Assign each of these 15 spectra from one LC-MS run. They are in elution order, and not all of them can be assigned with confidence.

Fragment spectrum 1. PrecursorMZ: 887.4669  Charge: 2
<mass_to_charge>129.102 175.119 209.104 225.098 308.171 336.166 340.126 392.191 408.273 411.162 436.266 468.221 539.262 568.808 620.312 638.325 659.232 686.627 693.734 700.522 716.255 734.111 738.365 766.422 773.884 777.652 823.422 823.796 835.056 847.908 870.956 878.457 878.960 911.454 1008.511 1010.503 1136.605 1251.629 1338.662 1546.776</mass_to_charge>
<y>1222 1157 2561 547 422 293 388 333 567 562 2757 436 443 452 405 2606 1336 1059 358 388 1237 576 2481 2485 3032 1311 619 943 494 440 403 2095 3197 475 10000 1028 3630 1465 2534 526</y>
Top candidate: KVAHSDKPGSTSAVSFR
Probability: 99%
Modifications: none
Monoisotopic mass: 1772.9169 Da
Precursor error: +1.3 ppm
Backbone bonds with an ion: 9 of 16
Peak identities:
175.12,y1
209.10,AH internal
225.10,HS internal
308.17,VAH internal
340.13,HSD internal
392.19,y3-NH3
408.27,a4
411.16,AHSD internal
436.27,b4
468.22,HSDK internal
568.81,y11^2+
620.31,b6-H2O
638.33,b6
738.37,y14^2+
766.42,b7
773.88,y15^2+
823.42,y16^2+
878.46,parent-H2O^2+
878.96,parent-NH3^2+
911.45,y9
1008.51,y10
1136.61,y11
1251.63,y12
1338.66,y13
1546.78,y15

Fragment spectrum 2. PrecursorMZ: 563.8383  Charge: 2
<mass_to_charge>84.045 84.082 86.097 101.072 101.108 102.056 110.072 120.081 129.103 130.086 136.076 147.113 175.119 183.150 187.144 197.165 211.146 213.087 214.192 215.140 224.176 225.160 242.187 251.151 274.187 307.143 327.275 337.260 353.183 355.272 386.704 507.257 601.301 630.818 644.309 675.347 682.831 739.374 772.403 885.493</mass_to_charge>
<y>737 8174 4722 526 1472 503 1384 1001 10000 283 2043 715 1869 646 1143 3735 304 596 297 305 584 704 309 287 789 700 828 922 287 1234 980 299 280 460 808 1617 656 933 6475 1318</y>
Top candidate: KILPPASLC[Carbamidomethyl]K
Probability: 99%
Modifications: carbamidomethylation on C9
Monoisotopic mass: 1125.6580 Da
Precursor error: +3.6 ppm
Backbone bonds with an ion: 6 of 9
Peak identities:
84.08,imm. K-NH3
86.10,imm. L/I
101.11,a1
129.10,y1-H2O
130.09,y1-NH3
147.11,y1
214.19,a2
224.18,b2-H2O
225.16,b2-NH3
242.19,b2
307.14,y2
327.28,a3
337.26,b3-H2O
353.18,PPAS internal
355.27,b3
386.70,y7^2+
507.26,y4
675.35,y6
772.40,y7
885.49,y8

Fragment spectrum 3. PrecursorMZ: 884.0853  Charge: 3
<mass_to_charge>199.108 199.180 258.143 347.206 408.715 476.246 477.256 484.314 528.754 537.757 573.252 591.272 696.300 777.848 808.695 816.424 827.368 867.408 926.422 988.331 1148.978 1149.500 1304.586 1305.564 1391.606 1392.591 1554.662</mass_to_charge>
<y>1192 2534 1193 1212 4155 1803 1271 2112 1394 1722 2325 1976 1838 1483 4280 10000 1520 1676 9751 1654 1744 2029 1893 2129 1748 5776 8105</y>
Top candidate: LLKEGEEPTVYSDDEEPKDETAR
Probability: 90%
Modifications: none
Monoisotopic mass: 2649.2294 Da
Precursor error: +1.8 ppm
Backbone bonds with an ion: 11 of 22
Peak identities:
199.11,PT internal
199.18,a2
347.21,y3
408.72,y7^2+
476.25,y4
484.31,b4
528.75,y9-H2O^2+
537.76,y9^2+
591.27,y5
696.30,y12^2+
808.70,y21^3+
816.42,y7
827.37,y14^2+
926.42,y16^2+
1391.61,y12
1554.66,y13

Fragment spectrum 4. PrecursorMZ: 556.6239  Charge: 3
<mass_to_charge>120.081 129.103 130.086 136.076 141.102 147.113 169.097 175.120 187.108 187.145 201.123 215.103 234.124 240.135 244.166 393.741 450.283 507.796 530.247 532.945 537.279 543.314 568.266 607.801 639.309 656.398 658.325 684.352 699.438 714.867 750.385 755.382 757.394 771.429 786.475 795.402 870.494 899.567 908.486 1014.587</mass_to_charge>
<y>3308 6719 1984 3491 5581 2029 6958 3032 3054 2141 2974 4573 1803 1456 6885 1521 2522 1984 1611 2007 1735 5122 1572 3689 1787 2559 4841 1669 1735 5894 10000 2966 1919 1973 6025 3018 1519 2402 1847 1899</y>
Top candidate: APALTPIRDEEWNR
Probability: 90%
Modifications: none
Monoisotopic mass: 1666.8427 Da
Precursor error: +4.3 ppm
Backbone bonds with an ion: 6 of 13
Peak identities:
141.10,a2
169.10,b2
175.12,y1
240.14,b3
532.95,y13^3+
607.80,y9^2+
658.33,y10^2+
714.87,y11^2+
750.39,y12^2+

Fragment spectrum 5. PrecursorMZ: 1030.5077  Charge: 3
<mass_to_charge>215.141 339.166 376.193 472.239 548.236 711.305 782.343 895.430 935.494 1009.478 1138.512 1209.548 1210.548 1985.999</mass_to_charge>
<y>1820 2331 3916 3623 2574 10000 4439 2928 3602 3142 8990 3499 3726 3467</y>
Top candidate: AHLGIVSQEPILFDC[Carbamidomethyl]SIAENIAYGDNSR
Probability: 90%
Modifications: carbamidomethylation on C15
Monoisotopic mass: 3088.4924 Da
Precursor error: +2.9 ppm
Backbone bonds with an ion: 8 of 27
Peak identities:
376.19,y3
711.31,y6
782.34,y7
895.43,y8
935.49,b9
1009.48,y9
1138.51,y10
1209.55,y11
1210.55,y11 M+1

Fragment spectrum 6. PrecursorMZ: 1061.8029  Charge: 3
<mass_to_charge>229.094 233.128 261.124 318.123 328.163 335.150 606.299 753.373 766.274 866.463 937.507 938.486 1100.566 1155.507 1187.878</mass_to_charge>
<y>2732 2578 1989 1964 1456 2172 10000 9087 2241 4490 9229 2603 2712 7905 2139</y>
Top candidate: NNVFHLEDGEPYC[Carbamidomethyl]ETDYYALFGTIC[Carbamidomethyl]R
Probability: 90%
Modifications: carbamidomethylation on C13 and carbamidomethylation on C25
Monoisotopic mass: 3182.3750 Da
Precursor error: +3.7 ppm
Backbone bonds with an ion: 9 of 25
Peak identities:
229.09,b2
233.13,PY-CO internal
261.12,PY internal
318.12,y2-NH3
328.16,b3
335.15,y2
606.30,y5
753.37,y6
766.27,PYC[Carbamidomethyl]ETD internal
866.46,y7
937.51,y8
1100.57,y9
1155.51,b10

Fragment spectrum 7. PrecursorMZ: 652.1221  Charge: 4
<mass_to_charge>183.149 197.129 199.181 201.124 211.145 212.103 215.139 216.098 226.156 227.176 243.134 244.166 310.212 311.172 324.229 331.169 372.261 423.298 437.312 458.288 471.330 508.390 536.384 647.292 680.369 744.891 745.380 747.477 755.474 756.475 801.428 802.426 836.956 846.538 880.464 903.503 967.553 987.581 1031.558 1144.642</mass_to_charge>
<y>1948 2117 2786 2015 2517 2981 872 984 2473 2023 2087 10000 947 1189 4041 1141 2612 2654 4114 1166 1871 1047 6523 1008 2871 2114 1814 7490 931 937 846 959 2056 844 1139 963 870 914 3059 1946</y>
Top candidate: VPLLLPNVSALESQIEM[Oxidation]GNIVKPK
Probability: 99%
Modifications: oxidation on M17
Monoisotopic mass: 2604.4561 Da
Precursor error: +1.2 ppm
Backbone bonds with an ion: 16 of 23
Peak identities:
183.15,PL-CO internal
197.13,b2
199.18,LL-CO internal
211.15,PL internal
212.10,PN internal
215.14,LE-CO internal
216.10,SQ internal
226.16,y2-H2O
227.18,LL internal
243.13,LE internal
244.17,y2
310.21,b3
311.17,PNV internal
324.23,PLL internal
372.26,y3
423.30,b4
437.31,PLLL internal
471.33,y4
508.39,a5
536.38,b5
680.37,y12^2+
744.89,y13^2+
747.48,b7
755.47,y7
801.43,y14^2+
836.96,y15^2+
846.54,b8
880.46,y16^2+
967.55,y9-CH4SO
987.58,b10-NH3
1031.56,y9
1144.64,y10

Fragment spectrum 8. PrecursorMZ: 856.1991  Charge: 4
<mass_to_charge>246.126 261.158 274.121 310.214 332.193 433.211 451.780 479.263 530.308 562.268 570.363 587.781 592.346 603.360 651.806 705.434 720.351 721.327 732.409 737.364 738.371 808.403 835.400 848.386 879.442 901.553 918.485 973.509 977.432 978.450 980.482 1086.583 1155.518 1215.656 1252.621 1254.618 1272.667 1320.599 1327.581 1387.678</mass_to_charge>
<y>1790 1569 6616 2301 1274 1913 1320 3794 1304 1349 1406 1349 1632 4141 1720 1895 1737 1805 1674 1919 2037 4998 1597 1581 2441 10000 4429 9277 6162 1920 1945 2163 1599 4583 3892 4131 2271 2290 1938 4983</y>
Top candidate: RFEETGQELTELLEEEKLSC[Carbamidomethyl]VPVLIFANK
Probability: 90%
Modifications: carbamidomethylation on C20
Monoisotopic mass: 3420.7487 Da
Precursor error: +5.4 ppm
Backbone bonds with an ion: 11 of 28
Peak identities:
261.16,y2
310.21,PVL internal
332.19,y3
433.21,b3
479.26,y4
562.27,b4
570.36,PVLIF internal
587.78,b10-NH3^2+
592.35,y5
651.81,b11-H2O^2+
705.43,y6
848.39,b7
901.55,y8
977.43,b8
1252.62,b21-NH3^2+
1320.60,b11

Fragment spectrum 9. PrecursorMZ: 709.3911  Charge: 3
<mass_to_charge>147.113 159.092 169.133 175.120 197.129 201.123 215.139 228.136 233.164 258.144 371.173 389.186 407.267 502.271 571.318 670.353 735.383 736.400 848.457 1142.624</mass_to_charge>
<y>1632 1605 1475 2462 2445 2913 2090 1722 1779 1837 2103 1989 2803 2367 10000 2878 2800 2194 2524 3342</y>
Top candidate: IGM[Oxidation]AIPAMAIPPVIMNTLEK
Probability: 90%
Modifications: oxidation on M3
Monoisotopic mass: 2125.1349 Da
Precursor error: +7.8 ppm
Backbone bonds with an ion: 7 of 19
Peak identities:
147.11,y1
169.13,PV-CO internal
197.13,PV internal
215.14,TL internal
258.14,y2-H2O
371.17,b4-H2O
389.19,b4
407.27,IPPV internal
502.27,b5
571.32,y10^2+
670.35,b7
735.38,y6
848.46,y7

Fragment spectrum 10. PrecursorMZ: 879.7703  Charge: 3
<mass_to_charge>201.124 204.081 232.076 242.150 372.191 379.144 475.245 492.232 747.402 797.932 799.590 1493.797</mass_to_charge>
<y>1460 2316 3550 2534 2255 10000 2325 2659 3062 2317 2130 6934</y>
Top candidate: C[Carbamidomethyl]AFLLFC[Carbamidomethyl]MTPGPWNGALLLYHR
Probability: 90%
Modifications: carbamidomethylation on C1 and carbamidomethylation on C7
Monoisotopic mass: 2636.2854 Da
Precursor error: +1.4 ppm
Backbone bonds with an ion: 6 of 21
Peak identities:
204.08,a2
232.08,b2
242.15,GAL internal
379.14,b3
475.25,y3
492.23,b4
747.40,y13^2+
797.93,y14^2+
1493.80,y13

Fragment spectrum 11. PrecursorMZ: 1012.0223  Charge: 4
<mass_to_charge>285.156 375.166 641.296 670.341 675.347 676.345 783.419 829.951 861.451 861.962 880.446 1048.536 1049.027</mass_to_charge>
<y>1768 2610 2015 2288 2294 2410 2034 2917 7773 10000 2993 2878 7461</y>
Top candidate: GNIYNIPIC[Carbamidomethyl]LWLLDTYPYNPPIC[Carbamidomethyl]FVKPTSSM[Oxidation]TIK
Probability: 60%
Peak identities:
285.16,b3
375.17,PYN internal
670.34,PIC[Carbamidomethyl]LW internal
675.35,b6
783.42,PIC[Carbamidomethyl]LWL internal
861.45,y15^2+
880.45,y8
1048.54,y18^2+

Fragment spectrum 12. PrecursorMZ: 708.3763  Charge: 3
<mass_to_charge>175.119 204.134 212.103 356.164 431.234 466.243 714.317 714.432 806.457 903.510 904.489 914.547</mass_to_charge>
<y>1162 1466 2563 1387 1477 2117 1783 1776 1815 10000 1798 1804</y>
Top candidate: MPEENIFLFVPNLIGYAR
Probability: 90%
Modifications: none
Monoisotopic mass: 2122.0921 Da
Precursor error: +7.0 ppm
Backbone bonds with an ion: 5 of 17
Peak identities:
175.12,y1
212.10,PN internal
466.24,y4
714.32,b6
806.46,y7
903.51,y8

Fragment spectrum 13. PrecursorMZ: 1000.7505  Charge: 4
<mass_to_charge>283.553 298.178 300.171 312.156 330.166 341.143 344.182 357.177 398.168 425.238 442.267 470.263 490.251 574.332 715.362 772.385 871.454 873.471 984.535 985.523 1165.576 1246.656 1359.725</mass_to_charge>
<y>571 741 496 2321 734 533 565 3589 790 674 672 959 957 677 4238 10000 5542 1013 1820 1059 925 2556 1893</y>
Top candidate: ALGDIPLSYLC[Carbamidomethyl]DFSPQDLHSVPSSVMWLVGPQDLDK
Probability: 60%
Peak identities:
298.18,PLS internal
300.17,WL internal
341.14,PQD internal
357.18,b4
398.17,GPQD internal
442.27,a5
470.26,b5
490.25,y4
715.36,y6
772.39,y7
871.45,y8
984.54,y9

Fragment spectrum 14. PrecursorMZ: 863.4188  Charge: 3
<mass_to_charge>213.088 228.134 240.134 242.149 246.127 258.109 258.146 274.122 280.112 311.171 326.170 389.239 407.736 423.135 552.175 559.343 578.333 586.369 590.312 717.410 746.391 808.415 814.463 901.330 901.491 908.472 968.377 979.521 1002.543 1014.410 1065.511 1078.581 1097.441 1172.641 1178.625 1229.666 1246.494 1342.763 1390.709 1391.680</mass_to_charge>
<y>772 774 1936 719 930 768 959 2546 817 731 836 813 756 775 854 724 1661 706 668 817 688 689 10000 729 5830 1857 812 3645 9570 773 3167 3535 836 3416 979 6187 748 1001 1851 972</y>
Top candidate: IC[Carbamidomethyl]FDEYWTMIGGITSPMANLIR
Probability: 90%
Modifications: carbamidomethylation on C2
Monoisotopic mass: 2587.2273 Da
Precursor error: +2.8 ppm
Backbone bonds with an ion: 10 of 21
Peak identities:
228.13,NL internal
246.13,a2
274.12,b2
407.74,y7^2+
423.14,C[Carbamidomethyl]FD internal
552.18,C[Carbamidomethyl]FDE internal
586.37,y5
717.41,y6
814.46,y7
901.49,y8
1002.54,y9
1014.41,b7
1097.44,b8-H2O
1172.64,y11
1229.67,y12
1246.49,b9
1342.76,y13

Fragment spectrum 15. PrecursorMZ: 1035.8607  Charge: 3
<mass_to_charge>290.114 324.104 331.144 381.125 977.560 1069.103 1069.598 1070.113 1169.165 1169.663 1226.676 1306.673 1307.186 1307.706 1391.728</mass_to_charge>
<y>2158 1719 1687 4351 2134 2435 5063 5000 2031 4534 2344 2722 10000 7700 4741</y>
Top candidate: YC[Carbamidomethyl]GLC[Carbamidomethyl]DSIVTIYREEGIVGFFAGLIPR
Probability: 90%
Modifications: carbamidomethylation on C2 and carbamidomethylation on C5
Monoisotopic mass: 3104.5463 Da
Precursor error: +4.5 ppm
Backbone bonds with an ion: 7 of 26
Peak identities:
324.10,b2
331.14,C[Carbamidomethyl]GL internal
381.13,b3
977.56,y9
1069.10,y19^2+
1069.60,y19^2+ M+1
1169.17,y21^2+
1169.66,y21^2+ M+1
1226.68,y22^2+
1306.67,y23^2+
1391.73,y25^2+

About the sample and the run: The sample was taken from Mus musculus. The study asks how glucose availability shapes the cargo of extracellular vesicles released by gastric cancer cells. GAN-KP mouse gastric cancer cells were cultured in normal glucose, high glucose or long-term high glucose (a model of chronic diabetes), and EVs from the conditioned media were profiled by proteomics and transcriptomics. The sample: strain: GAN-KP gastric cancer cells; material: extracellular vesicles from conditioned medium. The proteins underwent trypsin digestion. Acquired on Q Exactive.